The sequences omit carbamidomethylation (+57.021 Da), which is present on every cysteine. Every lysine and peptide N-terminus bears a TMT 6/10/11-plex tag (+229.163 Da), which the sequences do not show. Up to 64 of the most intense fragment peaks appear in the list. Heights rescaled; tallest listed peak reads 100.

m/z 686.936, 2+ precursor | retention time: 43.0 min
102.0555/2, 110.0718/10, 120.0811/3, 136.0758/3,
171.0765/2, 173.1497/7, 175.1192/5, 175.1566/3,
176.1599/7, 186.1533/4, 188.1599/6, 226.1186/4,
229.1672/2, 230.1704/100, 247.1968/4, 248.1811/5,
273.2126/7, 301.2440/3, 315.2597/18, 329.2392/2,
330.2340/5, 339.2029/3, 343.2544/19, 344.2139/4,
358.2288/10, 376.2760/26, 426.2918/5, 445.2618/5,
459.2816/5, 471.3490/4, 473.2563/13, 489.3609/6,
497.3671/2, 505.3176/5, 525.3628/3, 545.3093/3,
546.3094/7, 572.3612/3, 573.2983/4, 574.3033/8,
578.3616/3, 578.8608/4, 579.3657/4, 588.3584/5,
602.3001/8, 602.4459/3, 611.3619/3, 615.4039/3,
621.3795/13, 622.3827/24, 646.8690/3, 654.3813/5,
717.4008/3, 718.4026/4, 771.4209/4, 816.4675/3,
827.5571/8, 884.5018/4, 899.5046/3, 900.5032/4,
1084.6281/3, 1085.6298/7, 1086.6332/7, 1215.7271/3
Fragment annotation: 376.2760 y1; 489.3609 y2; 602.4459 y3; 827.5571 y5; 358.2288 b1; 459.2816 b2; 546.3094 b3; 771.4209 b5; 884.5018 b6; 471.3490 y2-H2O; 330.2340 a1; 230.1704 whole tag
Possible identities:
1. QTSPQLIK, probability 99%
PTMs: only the fixed ones; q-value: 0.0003; Organism: Mus musculus; Observed mass: 1371.857 Da

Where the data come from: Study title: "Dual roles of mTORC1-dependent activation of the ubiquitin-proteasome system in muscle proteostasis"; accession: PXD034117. The sample under study is from Mus musculus. Sample details: material: skeletal muscle. The digest was prepared with trypsin. The instrument in this experiment was Q Exactive HF.